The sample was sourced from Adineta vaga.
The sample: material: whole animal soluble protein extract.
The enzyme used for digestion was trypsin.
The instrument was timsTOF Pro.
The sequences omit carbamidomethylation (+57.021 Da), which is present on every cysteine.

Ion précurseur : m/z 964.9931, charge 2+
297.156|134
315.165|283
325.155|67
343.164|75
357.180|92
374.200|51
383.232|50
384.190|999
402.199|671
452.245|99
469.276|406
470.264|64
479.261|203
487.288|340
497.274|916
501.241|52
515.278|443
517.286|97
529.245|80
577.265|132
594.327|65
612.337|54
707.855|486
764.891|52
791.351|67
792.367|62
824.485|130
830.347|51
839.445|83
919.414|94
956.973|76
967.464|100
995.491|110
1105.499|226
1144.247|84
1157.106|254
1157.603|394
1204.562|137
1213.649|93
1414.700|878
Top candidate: NLSVTPIVWQDVWDEK [moderate]; NISVTPIVWQDVWDEK [very weak]
Leucine and isoleucine cannot be told apart here.
Observed mass: 1927.972 Da
Annotation for the first candidate: y(4) = 577.265, y(6) = 791.351, y(7) = 919.414, y(8) = 1105.499, y(9) = 1204.562, y(11) = 1414.700, y(11)++ = 707.855, b(3) = 315.165, b(5) = 515.278, b(6) = 612.337, b(8) = 824.485, b(3)-H2O = 297.156, b(5)-H2O = 497.274, b(6)-H2O = 594.327, a(5) = 487.288